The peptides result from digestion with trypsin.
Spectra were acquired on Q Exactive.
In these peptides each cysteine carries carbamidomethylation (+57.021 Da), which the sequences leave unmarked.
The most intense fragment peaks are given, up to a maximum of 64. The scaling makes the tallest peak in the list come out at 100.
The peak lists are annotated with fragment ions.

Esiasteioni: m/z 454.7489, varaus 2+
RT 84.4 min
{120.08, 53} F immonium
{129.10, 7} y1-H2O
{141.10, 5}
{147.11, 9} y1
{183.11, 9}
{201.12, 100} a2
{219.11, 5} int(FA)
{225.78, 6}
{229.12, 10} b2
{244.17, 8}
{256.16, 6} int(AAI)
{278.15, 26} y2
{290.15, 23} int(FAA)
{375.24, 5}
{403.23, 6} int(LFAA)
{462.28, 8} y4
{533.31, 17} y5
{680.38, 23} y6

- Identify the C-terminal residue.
  Residue: lysine (K).

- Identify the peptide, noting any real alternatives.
  DLFAAIMK 99%

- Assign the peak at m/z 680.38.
  That's y6 at m/z 680.38, in other words the last 6 residues (FAAIMK), charge 1+.

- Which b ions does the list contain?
  b2.

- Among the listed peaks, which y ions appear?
  y1, y2, y4, y5 and y6.

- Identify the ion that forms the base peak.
  Peak at m/z 201.12, assigned a2: the first 2 residues (DL), charge 1+, minus CO.